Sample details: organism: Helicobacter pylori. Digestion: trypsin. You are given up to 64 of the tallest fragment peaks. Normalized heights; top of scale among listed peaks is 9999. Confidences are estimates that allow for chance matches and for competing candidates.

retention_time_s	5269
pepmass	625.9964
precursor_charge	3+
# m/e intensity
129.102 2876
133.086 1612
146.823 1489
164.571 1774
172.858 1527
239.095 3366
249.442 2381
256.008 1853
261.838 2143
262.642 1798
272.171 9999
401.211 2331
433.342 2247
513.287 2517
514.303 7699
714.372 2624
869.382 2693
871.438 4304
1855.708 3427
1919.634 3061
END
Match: LTTQIAETFDEIIEPR 90%
PTMs: none | Elemental formula: C83H134N20O29 | Calculated monoisotopic mass: 1874.9626 Da | Error: +2.6 ppm | Share of listed intensity explained: 39% | Protein's organism: Helicobacter pylori | Residues whose order the peaks leave open: L1-F9, D10-I12, P15-R16
Ions assigned: 272.171 = y2 | 401.211 = y3 | 514.303 = y4 | 871.438 = y7